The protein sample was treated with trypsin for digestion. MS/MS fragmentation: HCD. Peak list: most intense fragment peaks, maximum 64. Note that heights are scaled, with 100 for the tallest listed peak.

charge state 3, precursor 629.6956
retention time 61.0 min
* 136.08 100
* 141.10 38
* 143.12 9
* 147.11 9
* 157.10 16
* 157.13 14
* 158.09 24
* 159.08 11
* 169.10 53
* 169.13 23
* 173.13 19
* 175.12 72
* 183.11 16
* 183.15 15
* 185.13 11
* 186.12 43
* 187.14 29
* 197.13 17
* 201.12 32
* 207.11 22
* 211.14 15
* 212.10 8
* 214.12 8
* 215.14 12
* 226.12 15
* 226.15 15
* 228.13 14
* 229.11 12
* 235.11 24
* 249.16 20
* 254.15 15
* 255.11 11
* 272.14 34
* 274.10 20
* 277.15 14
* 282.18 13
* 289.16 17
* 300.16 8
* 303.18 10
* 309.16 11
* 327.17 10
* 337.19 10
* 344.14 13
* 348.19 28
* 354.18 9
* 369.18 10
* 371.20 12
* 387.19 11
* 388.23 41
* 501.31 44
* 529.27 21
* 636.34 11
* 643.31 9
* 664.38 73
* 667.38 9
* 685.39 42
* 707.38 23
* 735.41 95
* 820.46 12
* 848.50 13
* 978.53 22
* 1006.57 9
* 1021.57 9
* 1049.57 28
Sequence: GDTIK(cam)LPVGTIAYLVNR (moderate)
Observed mass: 1886.065 Da
Fragment annotation: imm. Y 136.08, VG internal 157.10, IA-28 internal 157.13, y1-17 158.09, GT internal 159.08, PV-28 internal 169.13, y1 175.12, LP-28 internal 183.15, IA internal 185.13, VN-28 internal 186.12, TI-28 internal 187.14, PV internal 197.13, AY-28 internal 207.11, LP internal 211.14, VN internal 214.12, TI internal 215.14, AY internal 235.11, YL-28 internal 249.16, PVG internal 254.15, y2-17 272.14, b3 274.10, YL internal 277.15, y2 289.16, IAY internal 348.19, b4-18 369.18, y3-17 371.20, b4 387.19, y3 388.23, y4 501.31, y5 664.38, b6-18 667.38, b6 685.39, y6 735.41, y7 848.50, y9 1006.57, b10-18 1021.57